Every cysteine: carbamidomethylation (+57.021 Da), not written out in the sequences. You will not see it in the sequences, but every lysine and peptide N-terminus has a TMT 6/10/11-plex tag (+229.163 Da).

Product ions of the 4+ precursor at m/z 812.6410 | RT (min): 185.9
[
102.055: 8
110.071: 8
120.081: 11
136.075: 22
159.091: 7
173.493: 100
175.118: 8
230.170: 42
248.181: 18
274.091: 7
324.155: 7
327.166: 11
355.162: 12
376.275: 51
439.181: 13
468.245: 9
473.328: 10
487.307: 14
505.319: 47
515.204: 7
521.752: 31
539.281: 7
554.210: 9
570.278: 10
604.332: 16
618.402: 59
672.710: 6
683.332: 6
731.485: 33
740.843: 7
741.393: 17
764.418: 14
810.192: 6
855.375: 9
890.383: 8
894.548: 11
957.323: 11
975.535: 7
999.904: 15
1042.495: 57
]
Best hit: CTLHWDPPEDDGGCEIQNYILEK
Assignment confidence: almost certain
Alternatives: none close
Formula: C136[13C]8H217N33[15N]2O46S2; Monoisotopic mass: 3246.5367 Da; Precursor error: -0.6 ppm; Explained intensity: 67%; Cleavages seen: 13 of 22; Observed mass: 3246.535 Da; Residues the ladder does not order: C1-L3, W5-D6, P8-E9, D11-G13, C14-E15, I16-N18
Matched peaks: y1 +K at 376.275 | y2 +E at 505.319 | y3 +L at 618.402 | y4 +I at 731.485 | y5 +Y at 894.548 | b3 +CTL at 604.332 | b4 +H at 741.393 | b6 +WD at 1042.495 | b6(2+) at 521.752 | b7(2+) +P at 570.278 | b9(2+) +PE at 683.332 | b10(2+) +D at 740.843 | b13(2+) +DGG at 855.375 | b15(2+) +CE at 999.904 | y2-18 at 487.307 | int(PPE) at 324.155 | int(DPPE) at 439.181 | int(PPEDD) at 554.210 | immonium E at 102.055 | immonium H at 110.071 | immonium Y at 136.075 | immonium W at 159.091 | intact tag at 230.170

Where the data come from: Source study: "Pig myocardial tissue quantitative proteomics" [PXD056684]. The specimen is from Sus scrofa domesticus. Experimental condition: strain: Large White; material: myocardial tissue. Digestion was done with trypsin. Which instrument and fragmentation? Orbitrap Fusion and HCD.